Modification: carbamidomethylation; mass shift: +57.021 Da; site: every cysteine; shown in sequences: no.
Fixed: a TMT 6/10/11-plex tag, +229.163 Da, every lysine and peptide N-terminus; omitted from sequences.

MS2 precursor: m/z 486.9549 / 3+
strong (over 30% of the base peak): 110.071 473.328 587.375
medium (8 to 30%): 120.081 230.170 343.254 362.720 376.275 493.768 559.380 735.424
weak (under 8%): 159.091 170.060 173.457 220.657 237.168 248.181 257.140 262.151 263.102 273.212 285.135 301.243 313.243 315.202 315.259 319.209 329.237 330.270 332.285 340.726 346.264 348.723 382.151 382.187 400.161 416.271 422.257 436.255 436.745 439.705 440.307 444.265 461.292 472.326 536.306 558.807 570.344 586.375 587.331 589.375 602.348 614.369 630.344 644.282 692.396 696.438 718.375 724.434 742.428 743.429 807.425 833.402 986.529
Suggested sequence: LPFHFDPK
Reliability: secure
Other contenders: nothing close
Mods: only the fixed ones | Chemical formula: C66[13C]8H109N13[15N]2O15 | Calculated monoisotopic mass: 1457.8437 Da | Precursor error: -0.5 ppm | Protein's organism: Homo sapiens
Peak assignments:
110.071: imm H
120.081: imm F
230.170: intact tag
237.168: y2^2
257.140: int(FH-CO)
263.102: int(FD)
285.135: int(FH)
315.259: a1
343.254: b1
362.720: b4^2
376.275: y1
382.187: int(PFH)
400.161: int(HFD)
436.255: b5^2
436.745: y5^2
440.307: b2
473.328: y2
493.768: b6^2
558.807: y7^2
559.380: a3
570.344: y3-H2O
587.375: b3
644.282: int(PFHFD)
696.438: a4
724.434: b4
735.424: y4
986.529: b6

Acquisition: The biological material was derived from Homo sapiens. The sample: material: sperm from semen; clinical group: normal. The digest was prepared with trypsin. The spectra come from Orbitrap Fusion, and fragmentation was by HCD.